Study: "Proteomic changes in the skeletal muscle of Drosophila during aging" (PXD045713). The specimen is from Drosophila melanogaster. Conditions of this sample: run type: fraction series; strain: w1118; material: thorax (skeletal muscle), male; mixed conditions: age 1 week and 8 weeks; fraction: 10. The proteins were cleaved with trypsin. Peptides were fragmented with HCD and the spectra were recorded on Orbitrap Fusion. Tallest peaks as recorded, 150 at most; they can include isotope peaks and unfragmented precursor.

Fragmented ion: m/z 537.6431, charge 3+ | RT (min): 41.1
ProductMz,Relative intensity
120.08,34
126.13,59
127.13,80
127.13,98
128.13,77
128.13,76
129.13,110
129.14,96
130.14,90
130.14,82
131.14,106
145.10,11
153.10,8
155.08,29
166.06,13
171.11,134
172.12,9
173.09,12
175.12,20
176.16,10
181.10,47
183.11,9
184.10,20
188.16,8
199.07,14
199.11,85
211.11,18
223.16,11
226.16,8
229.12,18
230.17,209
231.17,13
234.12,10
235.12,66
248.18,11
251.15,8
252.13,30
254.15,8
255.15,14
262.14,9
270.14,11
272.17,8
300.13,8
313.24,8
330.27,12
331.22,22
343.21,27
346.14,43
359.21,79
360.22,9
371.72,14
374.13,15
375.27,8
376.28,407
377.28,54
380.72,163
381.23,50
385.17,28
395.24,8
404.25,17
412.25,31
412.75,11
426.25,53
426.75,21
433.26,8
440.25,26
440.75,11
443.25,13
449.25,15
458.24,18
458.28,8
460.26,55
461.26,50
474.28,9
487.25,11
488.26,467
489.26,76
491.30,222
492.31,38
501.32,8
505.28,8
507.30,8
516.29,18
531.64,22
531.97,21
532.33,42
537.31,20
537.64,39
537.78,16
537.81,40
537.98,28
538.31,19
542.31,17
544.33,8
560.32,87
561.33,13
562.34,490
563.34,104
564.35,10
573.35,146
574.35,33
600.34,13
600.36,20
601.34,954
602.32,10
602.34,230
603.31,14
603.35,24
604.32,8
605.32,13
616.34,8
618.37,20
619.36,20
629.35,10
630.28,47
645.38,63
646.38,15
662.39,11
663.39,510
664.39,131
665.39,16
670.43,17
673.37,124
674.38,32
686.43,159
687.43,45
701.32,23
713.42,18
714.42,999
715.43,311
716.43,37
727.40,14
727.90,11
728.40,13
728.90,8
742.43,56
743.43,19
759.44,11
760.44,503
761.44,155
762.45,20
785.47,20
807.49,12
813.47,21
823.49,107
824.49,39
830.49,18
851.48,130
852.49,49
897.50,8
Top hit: (+229.16)-EELLHPTADK(+229.16), 99%
PTMs: a TMT 6/10/11-plex tag on the N-terminus and a TMT 6/10/11-plex tag on K10
Precursor error: -0.4 ppm
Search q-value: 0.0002
Protein: Sulfhydryl oxidase (Qsox1, Q7JQR3)
Protein's organism: Drosophila melanogaster
Order not shown by the fragments: none
Peak assignments: 376.28 -> y1, 491.30 -> y2, 562.34 -> y3, 663.39 -> y4, 760.44 -> y5, 380.72 -> y5²⁺, 897.50 -> y6, 449.25 -> y6²⁺, 359.21 -> b1, 488.26 -> b2, 601.34 -> b3, 714.42 -> b4, 851.48 -> b5, 426.25 -> b5²⁺, 474.28 -> y2-NH3, 544.33 -> y3-H2O, 645.38 -> y4-H2O, 742.43 -> y5-H2O, 371.72 -> y5-H2O²⁺, 440.25 -> y6-H2O²⁺, 516.29 -> b7-H2O²⁺, 331.22 -> a1, 460.26 -> a2, 573.35 -> a3, 686.43 -> a4, 823.49 -> a5, 531.64 -> precursor-H2O³⁺, 537.64 -> precursor³⁺, 145.10 -> int TA-CO, 155.08 -> int TA-H2O, 171.11 -> int PT-CO, 173.09 -> int TA, 181.10 -> int PT-H2O, 199.11 -> int PT, 223.16 -> int LH-CO, 235.12 -> int HP, 251.15 -> int LH, 252.13 -> int PTA-H2O, 270.14 -> int PTA, 385.17 -> int PTAD, 230.17 -> intact tag, 126.13 -> reporter ion, 127.13 -> reporter ion, 127.13 -> reporter ion, 128.13 -> reporter ion, 128.13 -> reporter ion, 129.13 -> reporter ion, 129.14 -> reporter ion, 130.14 -> reporter ion, 130.14 -> reporter ion, 131.14 -> reporter ion, 172.12 -> int PT-CO isotope, 231.17 -> intact tag isotope, 360.22 -> b1 isotope, 377.28 -> y1 isotope, 381.23 -> y5²⁺ isotope, 426.75 -> b5²⁺ isotope, 440.75 -> y6-H2O²⁺ isotope, 489.26 -> b2 isotope, 492.31 -> y2 isotope, 531.97 -> precursor-H2O³⁺ isotope, 537.98 -> precursor³⁺ isotope, 538.31 -> precursor³⁺ 2nd isotope, 563.34 -> y3 isotope, 564.35 -> y3 2nd isotope, 574.35 -> a3 isotope, 602.34 -> b3 isotope, 603.35 -> b3 2nd isotope, 646.38 -> y4-H2O isotope, 664.39 -> y4 isotope, 665.39 -> y4 2nd isotope, 687.43 -> a4 isotope, 715.43 -> b4 isotope, 716.43 -> b4 2nd isotope, 743.43 -> y5-H2O isotope, 761.44 -> y5 isotope, 762.45 -> y5 2nd isotope, 824.49 -> a5 isotope, 852.49 -> b5 isotope